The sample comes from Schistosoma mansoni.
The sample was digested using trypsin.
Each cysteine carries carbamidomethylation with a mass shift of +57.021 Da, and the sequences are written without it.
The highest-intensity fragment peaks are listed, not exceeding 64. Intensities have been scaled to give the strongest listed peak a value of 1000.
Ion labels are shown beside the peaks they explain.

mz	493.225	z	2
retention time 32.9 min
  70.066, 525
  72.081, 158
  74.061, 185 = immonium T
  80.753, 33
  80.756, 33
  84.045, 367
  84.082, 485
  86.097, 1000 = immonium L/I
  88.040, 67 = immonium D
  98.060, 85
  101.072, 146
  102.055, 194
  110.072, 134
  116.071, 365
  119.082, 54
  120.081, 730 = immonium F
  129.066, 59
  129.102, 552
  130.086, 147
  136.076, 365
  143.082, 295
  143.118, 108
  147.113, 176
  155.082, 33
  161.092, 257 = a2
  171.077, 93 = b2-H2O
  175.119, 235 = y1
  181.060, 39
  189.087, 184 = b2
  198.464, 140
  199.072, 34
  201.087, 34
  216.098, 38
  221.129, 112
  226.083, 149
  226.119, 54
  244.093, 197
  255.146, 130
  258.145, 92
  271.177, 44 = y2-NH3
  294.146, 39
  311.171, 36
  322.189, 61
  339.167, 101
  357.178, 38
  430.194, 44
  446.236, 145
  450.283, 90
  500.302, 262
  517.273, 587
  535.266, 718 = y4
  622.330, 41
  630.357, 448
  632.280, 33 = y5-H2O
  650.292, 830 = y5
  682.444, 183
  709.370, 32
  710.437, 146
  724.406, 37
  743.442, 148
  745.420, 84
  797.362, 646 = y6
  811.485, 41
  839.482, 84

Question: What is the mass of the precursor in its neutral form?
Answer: Evaluating 2 × (m/z − 1.00728) gives 984.435 Da.

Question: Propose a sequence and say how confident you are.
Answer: STFDSCLR
How sure: confident
Another precursor seems to contribute: ENLLASSPR (2+, m/z 493.77): 244.093 b2, 357.178 b3, 446.236 y4, 517.273 y5, 630.357 y6, 743.442 y7